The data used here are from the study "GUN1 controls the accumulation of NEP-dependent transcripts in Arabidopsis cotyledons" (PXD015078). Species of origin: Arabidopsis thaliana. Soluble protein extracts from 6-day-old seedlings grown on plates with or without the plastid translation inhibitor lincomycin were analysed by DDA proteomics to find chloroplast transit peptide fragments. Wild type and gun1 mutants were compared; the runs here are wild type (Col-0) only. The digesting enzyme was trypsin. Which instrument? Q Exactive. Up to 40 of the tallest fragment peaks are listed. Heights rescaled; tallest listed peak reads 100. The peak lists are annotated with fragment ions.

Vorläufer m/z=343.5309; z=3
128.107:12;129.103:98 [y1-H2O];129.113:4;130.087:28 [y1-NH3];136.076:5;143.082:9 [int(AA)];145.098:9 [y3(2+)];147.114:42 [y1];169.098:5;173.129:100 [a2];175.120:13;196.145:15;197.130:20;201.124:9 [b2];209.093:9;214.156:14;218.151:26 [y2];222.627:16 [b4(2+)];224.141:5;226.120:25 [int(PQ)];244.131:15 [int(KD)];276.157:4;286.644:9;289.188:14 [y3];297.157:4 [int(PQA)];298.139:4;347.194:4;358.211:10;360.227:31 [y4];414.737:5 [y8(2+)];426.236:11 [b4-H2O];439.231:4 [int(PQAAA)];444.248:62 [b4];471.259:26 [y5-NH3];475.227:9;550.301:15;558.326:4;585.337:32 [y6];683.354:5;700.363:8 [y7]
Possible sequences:
1. SIKDPQAAAK	0.99
Modifications: none
Monoisotopic mass: 1027.5662 Da
Mass error: +4.5 ppm
Intensity explained: 77%
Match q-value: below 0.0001
Precursor neutral mass: 1027.571 Da
Residues the ladder does not order: S1-I2, P5-Q6